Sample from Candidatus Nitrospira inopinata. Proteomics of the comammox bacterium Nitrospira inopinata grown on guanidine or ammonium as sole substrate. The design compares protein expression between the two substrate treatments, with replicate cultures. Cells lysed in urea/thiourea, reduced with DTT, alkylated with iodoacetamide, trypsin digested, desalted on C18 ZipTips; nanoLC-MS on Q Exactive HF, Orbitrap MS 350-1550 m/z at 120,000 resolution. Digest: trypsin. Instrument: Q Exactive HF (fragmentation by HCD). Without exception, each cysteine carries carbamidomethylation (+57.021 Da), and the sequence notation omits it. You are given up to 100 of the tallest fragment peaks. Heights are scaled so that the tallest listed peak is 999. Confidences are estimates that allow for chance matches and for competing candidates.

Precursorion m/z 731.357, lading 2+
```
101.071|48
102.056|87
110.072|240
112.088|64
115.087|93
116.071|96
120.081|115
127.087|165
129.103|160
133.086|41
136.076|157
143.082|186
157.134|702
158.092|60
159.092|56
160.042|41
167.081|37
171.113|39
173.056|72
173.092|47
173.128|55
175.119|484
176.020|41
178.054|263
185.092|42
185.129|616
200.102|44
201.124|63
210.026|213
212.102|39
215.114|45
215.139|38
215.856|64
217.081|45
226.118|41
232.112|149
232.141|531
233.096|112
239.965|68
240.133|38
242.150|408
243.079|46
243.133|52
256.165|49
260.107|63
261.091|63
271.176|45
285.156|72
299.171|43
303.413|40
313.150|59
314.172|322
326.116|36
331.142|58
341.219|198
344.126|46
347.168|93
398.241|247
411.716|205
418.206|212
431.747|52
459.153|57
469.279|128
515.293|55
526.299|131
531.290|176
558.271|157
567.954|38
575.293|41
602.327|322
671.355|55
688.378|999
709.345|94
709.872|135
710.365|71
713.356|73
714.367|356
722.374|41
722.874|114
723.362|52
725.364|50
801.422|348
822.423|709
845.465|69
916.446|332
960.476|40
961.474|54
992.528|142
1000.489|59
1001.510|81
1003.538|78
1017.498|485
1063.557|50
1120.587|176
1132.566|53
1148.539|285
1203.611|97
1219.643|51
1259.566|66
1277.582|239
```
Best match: AIEMTDAQALADGR
Confidence: confident
Formula: C59H100N18O23S; Monoisotopic mass: 1460.6929 Da; From protein: Putative Peptidase S49, signal peptide peptidase SppA (NITINOP_1293, A0A0S4KP95); Position in protein: 211-224; Organism: Candidatus Nitrospira; Measured neutral mass: 1460.699 Da; Order not shown by the fragments: A1-I2, A7-Q8
Fragment matches:
157.134 a2
185.129 b2
232.141 y2
1017.498 y10
175.119 y1
801.422 y8
916.446 y9
602.327 y6
314.172 b3
1148.539 y11
1277.582 y12
418.206 y4
531.290 y5
347.168 y3
102.056 immonium E
713.356 y7-17
1259.566 y12-18
112.088 immonium R-17
158.092 y1-17
256.165 int. ALA
101.071 immonium Q
215.114 y2-17